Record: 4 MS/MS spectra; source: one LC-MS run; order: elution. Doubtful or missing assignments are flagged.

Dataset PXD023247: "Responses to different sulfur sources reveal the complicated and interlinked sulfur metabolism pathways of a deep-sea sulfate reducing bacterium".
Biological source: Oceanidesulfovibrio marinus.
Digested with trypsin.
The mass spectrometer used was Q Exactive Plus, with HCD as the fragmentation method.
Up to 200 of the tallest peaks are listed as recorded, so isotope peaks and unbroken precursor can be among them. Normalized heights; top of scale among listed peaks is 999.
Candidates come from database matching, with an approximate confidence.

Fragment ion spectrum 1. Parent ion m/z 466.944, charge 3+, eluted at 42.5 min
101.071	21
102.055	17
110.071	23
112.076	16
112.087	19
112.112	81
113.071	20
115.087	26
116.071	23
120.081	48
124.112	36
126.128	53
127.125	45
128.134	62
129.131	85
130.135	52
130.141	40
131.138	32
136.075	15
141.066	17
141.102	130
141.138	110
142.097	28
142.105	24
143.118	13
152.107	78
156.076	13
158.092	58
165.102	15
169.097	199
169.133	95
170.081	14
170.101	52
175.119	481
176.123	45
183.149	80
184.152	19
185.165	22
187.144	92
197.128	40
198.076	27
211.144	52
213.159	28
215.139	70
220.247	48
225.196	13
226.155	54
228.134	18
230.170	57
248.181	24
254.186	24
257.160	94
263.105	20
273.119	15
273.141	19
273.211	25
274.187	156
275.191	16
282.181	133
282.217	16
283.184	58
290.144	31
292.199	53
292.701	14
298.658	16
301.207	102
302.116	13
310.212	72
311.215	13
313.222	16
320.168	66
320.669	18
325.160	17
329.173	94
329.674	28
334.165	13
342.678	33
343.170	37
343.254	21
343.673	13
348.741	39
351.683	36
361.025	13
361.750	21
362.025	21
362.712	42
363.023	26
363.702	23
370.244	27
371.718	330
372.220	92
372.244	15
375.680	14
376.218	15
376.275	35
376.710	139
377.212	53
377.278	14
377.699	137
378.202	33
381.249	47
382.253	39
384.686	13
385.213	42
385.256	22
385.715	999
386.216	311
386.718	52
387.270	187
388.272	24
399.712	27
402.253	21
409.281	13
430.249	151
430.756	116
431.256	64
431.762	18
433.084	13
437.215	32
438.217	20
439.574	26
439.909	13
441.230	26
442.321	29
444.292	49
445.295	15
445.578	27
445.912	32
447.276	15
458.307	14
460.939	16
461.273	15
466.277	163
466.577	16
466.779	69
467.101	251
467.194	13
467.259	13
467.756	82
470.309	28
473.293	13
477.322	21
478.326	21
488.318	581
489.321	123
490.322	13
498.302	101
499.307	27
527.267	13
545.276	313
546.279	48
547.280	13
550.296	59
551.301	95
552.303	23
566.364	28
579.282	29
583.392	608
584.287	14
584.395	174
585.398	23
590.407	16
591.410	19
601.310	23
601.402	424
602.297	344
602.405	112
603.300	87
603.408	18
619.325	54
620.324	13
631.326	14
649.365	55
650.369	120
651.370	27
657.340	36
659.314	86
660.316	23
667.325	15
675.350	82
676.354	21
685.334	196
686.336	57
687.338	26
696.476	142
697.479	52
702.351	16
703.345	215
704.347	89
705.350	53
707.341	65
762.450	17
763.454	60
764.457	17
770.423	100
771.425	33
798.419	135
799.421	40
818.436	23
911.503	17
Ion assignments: no ion series assigned
Leading candidate: not identified
Measured neutral mass: 1397.810 Da

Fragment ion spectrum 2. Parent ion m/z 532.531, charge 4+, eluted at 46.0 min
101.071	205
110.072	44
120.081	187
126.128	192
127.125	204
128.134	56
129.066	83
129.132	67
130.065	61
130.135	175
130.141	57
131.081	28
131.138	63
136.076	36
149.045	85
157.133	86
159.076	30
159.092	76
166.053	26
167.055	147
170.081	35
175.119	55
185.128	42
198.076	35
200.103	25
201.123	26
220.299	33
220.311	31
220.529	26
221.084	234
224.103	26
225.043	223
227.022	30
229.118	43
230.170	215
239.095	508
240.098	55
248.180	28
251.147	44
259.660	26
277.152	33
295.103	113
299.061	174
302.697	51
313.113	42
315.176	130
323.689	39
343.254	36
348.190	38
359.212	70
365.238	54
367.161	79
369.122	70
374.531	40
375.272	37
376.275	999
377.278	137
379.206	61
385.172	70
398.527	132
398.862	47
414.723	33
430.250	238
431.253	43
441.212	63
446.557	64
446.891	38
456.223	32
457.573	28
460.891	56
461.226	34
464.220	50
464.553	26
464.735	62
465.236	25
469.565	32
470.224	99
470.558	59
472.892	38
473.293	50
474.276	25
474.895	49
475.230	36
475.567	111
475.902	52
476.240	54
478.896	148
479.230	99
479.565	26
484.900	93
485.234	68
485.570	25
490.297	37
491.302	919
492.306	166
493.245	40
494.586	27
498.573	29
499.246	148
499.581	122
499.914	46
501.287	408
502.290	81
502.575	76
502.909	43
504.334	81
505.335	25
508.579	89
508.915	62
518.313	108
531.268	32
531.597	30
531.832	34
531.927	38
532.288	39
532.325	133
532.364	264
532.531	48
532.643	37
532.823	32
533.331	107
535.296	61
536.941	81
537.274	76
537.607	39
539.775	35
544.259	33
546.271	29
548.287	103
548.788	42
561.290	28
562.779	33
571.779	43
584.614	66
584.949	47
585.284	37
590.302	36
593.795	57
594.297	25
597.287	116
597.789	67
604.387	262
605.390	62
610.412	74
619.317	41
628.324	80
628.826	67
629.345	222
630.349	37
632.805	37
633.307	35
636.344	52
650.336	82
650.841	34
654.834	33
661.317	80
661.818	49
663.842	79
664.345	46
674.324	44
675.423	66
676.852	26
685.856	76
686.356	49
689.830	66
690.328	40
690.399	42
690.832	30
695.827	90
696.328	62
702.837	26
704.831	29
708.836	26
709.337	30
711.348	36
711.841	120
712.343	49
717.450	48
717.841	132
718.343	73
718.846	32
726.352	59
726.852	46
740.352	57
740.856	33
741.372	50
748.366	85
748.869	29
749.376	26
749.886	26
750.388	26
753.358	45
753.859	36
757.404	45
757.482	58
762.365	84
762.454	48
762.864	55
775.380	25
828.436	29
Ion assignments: 101.071 -> imm(Q) | 126.128 -> reporter | 127.125 -> reporter | 128.134 -> reporter | 129.132 -> reporter | 130.135 -> reporter | 130.141 -> reporter | 131.138 -> reporter | 230.170 -> tag ion | 302.697 -> y(3)++ | 359.212 -> b(1) | 376.275 -> y(1) | 377.278 -> y(1) M+1 | 430.250 -> b(2) | 431.253 -> b(2) M+1 | 473.293 -> a(3) | 474.276 -> y(2)-NH3 | 491.302 -> y(2) | 492.306 -> y(2) M+1 | 501.287 -> b(3) | 502.290 -> b(3) M+1 | 532.531 -> precursor++++ | 544.259 -> y(8)++ | 593.795 -> y(9)++ | 594.297 -> y(9)++ M+1 | 604.387 -> y(3) | 605.390 -> y(3) M+1 | 629.345 -> b(4) | 630.349 -> b(4) M+1 | 650.336 -> y(10)++ | 650.841 -> y(10)++ M+1 | 675.423 -> y(4) | 676.852 -> y(11)-H2O++ | 685.856 -> y(11)++ | 686.356 -> y(11)++ M+1 | 741.372 -> y(12)-NH3++ | 757.404 -> b(5) | 762.454 -> y(5) | 828.436 -> b(6)
Leading candidate: [TMT6plex]-EAAQQALVDATSALDK[TMT6plex] and a calcium ion in place of two protons (+37.947 Da), position not fixed by the fragments, probability 90%
From protein: Small ribosomal subunit protein bS20 (rpsT, A0A6P1ZMC0)
Protein positions: 45-60
Taxon: Oceanidesulfovibrio marinus
Measured neutral mass: 2126.095 Da

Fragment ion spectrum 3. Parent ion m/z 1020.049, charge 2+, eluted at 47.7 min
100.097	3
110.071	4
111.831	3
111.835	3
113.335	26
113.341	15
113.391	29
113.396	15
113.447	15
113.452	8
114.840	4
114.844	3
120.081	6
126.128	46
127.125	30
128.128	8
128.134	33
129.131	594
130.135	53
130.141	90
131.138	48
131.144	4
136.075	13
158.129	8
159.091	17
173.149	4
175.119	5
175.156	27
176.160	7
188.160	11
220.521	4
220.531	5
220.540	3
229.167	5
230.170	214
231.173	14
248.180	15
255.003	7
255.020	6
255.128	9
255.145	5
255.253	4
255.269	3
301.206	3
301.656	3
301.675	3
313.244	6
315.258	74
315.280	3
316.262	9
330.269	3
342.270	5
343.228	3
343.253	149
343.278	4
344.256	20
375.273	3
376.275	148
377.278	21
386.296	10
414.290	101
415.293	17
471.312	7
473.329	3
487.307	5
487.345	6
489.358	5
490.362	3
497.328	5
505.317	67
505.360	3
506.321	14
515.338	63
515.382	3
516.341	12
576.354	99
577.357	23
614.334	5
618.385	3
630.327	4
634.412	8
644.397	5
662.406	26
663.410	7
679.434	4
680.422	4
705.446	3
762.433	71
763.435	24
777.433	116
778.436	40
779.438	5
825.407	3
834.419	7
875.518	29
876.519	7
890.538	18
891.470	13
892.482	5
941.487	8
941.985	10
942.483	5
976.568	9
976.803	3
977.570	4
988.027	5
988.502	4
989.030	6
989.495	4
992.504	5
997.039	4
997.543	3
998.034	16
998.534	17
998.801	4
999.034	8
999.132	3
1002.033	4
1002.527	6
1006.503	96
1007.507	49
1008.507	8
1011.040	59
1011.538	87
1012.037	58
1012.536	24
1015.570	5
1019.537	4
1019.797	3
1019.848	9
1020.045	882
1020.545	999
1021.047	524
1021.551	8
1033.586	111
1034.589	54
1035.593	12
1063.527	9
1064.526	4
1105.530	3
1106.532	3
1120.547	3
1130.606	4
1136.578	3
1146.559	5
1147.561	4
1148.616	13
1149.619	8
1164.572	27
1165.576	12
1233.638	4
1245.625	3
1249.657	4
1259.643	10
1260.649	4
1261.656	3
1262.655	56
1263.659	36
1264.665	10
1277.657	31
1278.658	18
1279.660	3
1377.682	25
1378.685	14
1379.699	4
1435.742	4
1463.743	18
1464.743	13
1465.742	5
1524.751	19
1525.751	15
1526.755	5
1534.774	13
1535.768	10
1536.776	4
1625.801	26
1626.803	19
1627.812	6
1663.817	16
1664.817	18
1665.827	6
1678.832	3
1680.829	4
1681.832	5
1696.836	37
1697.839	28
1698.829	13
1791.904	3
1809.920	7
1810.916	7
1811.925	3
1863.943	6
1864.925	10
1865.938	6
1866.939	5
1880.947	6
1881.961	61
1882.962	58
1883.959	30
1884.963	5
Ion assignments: 120.081 -> imm(F) | 126.128 -> reporter | 127.125 -> reporter | 128.128 -> reporter | 128.134 -> reporter | 129.131 -> reporter | 130.135 -> reporter | 130.141 -> reporter | 131.138 -> reporter | 131.144 -> reporter | 159.091 -> imm(W) | 230.170 -> tag ion | 231.173 -> tag ion M+1 | 315.258 -> a(1) | 316.262 -> a(1) M+1 | 343.253 -> b(1) | 344.256 -> b(1) M+1 | 376.275 -> y(1) | 377.278 -> y(1) M+1 | 386.296 -> a(2) | 414.290 -> b(2) | 415.293 -> b(2) M+1 | 487.307 -> y(2)-H2O | 487.345 -> a(3) | 497.328 -> b(3)-H2O | 505.317 -> y(2) | 506.321 -> y(2) M+1 | 515.338 -> b(3) | 516.341 -> b(3) M+1 | 576.354 -> y(3) | 577.357 -> y(3) M+1 | 634.412 -> a(4) | 644.397 -> b(4)-H2O | 662.406 -> b(4) | 663.410 -> b(4) M+1 | 762.433 -> y(4) | 763.435 -> y(4) M+1 | 777.433 -> b(5) | 778.436 -> b(5) M+1 | 779.438 -> b(5) M+2 | 875.518 -> y(5) | 876.519 -> y(5) M+1 | 891.470 -> b(6) | 976.568 -> y(6) | 977.570 -> y(6) M+1 | 1006.503 -> b(7) | 1007.507 -> b(7) M+1 | 1008.507 -> b(7) M+2 | 1011.040 -> precursor-H2O++ | 1011.538 -> precursor-NH3++ | 1012.037 -> precursor-NH3++ M+1 | 1012.536 -> precursor-NH3++ M+2 | 1015.570 -> y(7)-H2O | 1020.045 -> precursor++ | 1020.545 -> precursor++ M+1 | 1021.047 -> precursor++ M+2 | 1021.551 -> precursor++ M+3 | 1033.586 -> y(7) | 1034.589 -> y(7) M+1 | 1035.593 -> y(7) M+2 | 1063.527 -> b(8) | 1064.526 -> b(8) M+1 | 1130.606 -> y(8)-H2O | 1136.578 -> a(9) | 1146.559 -> b(9)-H2O | 1147.561 -> b(9)-H2O M+1 | 1148.616 -> y(8) | 1149.619 -> y(8) M+1 | 1164.572 -> b(9) | 1165.576 -> b(9) M+1 | 1245.625 -> y(9)-NH3 | 1249.657 -> a(10) | 1259.643 -> b(10)-H2O | 1260.649 -> b(10)-H2O M+1 | 1261.656 -> b(10)-H2O M+2 | 1262.655 -> y(9) | 1263.659 -> y(9) M+1 | 1264.665 -> y(9) M+2 | 1277.657 -> b(10) | 1278.658 -> b(10) M+1 | 1279.660 -> b(10) M+2 | 1377.682 -> y(10) | 1378.685 -> y(10) M+1 | 1379.699 -> y(10) M+2 | 1435.742 -> a(11) | 1463.743 -> b(11) | 1464.743 -> b(11) M+1 | 1465.742 -> b(11) M+2 | 1524.751 -> y(11) | 1525.751 -> y(11) M+1 | 1526.755 -> y(11) M+2 | 1534.774 -> b(12) | 1535.768 -> b(12) M+1 | 1536.776 -> b(12) M+2 | 1625.801 -> y(12) | 1626.803 -> y(12) M+1 | 1627.812 -> y(12) M+2 | 1663.817 -> b(13) | 1664.817 -> b(13) M+1 | 1665.827 -> b(13) M+2 | 1678.832 -> y(13)-H2O | 1696.836 -> y(13) | 1697.839 -> y(13) M+1 | 1698.829 -> y(13) M+2
Leading candidate: [TMT6plex]-IATFDNDGTLWAEK[TMT6plex], probability 99%
Mods: a TMT 6/10/11-plex tag on the N-terminus and a TMT 6/10/11-plex tag on K14
Backbone bonds with an ion: 13 of 13
Measured neutral mass: 2038.083 Da

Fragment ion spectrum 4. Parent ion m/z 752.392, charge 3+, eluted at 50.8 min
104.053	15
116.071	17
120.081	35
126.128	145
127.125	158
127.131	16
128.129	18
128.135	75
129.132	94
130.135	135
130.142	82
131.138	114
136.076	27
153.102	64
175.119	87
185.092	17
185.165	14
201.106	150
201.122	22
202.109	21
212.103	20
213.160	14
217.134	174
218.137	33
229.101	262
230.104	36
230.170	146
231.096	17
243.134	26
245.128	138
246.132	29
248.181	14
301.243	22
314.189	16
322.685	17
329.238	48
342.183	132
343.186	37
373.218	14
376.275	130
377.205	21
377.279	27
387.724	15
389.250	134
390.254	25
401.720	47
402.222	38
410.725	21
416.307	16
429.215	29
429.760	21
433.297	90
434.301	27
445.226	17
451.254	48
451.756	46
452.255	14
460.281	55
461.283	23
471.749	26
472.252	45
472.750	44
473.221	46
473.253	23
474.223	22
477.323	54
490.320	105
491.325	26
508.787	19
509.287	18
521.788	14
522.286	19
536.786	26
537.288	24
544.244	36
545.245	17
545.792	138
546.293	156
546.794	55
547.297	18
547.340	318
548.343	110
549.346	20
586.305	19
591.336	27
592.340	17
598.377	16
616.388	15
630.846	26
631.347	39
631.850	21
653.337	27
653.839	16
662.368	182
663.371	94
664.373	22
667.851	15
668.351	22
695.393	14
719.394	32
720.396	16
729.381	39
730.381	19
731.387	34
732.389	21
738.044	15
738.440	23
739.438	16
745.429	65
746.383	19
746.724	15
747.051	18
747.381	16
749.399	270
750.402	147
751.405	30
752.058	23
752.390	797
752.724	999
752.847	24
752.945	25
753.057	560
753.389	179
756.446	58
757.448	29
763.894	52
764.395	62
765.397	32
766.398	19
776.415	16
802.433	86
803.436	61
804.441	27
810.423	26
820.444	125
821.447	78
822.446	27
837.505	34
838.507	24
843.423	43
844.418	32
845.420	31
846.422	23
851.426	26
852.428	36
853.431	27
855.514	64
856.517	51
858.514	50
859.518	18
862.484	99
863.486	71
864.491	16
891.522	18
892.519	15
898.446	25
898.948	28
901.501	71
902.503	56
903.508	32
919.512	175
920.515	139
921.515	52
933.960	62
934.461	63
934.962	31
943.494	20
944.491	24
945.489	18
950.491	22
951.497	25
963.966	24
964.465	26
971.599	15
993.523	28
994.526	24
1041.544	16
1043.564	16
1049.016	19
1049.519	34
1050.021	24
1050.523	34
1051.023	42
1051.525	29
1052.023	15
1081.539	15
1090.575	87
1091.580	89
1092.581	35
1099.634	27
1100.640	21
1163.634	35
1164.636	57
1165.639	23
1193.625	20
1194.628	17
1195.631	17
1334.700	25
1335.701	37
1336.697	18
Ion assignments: 104.053 -> imm(M) | 126.128 -> reporter | 127.125 -> reporter | 127.131 -> reporter | 128.129 -> reporter | 128.135 -> reporter | 129.132 -> reporter | 130.135 -> reporter | 130.142 -> reporter | 131.138 -> reporter | 136.076 -> imm(Y) | 175.119 -> y(1) | 230.170 -> tag ion | 301.243 -> a(1) | 329.238 -> b(1) | 389.250 -> y(3) | 390.254 -> y(3) M+1 | 460.281 -> b(2) | 461.283 -> b(2) M+1 | 729.381 -> b(5) | 730.381 -> b(5) M+1 | 746.383 -> precursor-H2O+++ | 752.390 -> precursor+++ | 752.724 -> precursor+++ M+1 | 753.057 -> precursor+++ M+2 | 753.389 -> precursor+++ M+3 | 763.894 -> y(13)++ | 764.395 -> y(6) | 765.397 -> y(6) M+1 | 766.398 -> y(6) M+2 | 843.423 -> b(6) | 851.426 -> y(7) | 898.446 -> y(16)++ | 898.948 -> y(16)++ M+1 | 950.491 -> y(8) | 951.497 -> y(8) M+1 | 963.966 -> y(17)++ | 964.465 -> y(17)++ M+1
Leading candidate: [TMT6plex]-VMPGDNVVIEVSPYDLTR + a sodium ion in place of a proton (+21.982 Da) (site open), probability 40%
Measured neutral mass: 2254.154 Da